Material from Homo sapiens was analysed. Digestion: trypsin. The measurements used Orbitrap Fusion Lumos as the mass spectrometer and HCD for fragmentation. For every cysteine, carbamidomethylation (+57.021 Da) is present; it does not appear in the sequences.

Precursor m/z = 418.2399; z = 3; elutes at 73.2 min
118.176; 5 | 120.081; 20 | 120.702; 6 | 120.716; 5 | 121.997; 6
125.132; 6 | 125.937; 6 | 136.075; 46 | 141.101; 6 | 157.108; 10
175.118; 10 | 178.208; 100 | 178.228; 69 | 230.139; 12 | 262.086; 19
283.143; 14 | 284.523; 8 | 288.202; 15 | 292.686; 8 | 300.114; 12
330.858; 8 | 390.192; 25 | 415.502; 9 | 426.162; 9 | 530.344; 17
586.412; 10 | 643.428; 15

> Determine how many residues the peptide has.
The peptide has 9 residues.

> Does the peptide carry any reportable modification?
Yes, it bears a diglycine remnant of ubiquitin on K7.

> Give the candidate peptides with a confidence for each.
YFDALLK[GG]LR
Confidence: 0.99

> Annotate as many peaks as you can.
175.118: y(1)
288.202: y(2)
530.344: y(3)
643.428: y(4)
426.162: b(3)
157.108: y(1)-H2O
283.143: a(2)
120.081: Imm-F
136.075: Imm-Y

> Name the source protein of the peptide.
Ras GTPase-activating-like protein IQGAP3 (IQGAP3, Q86VI3), residues 484 to 492.

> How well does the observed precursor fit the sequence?
m/z calculated: 418.2398. Resulting error: +0.3 ppm.

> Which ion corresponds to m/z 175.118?
You are looking at y(1) at m/z 175.118, which corresponds to the last residue (R), charge 1+.

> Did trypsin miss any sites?
No missed sites.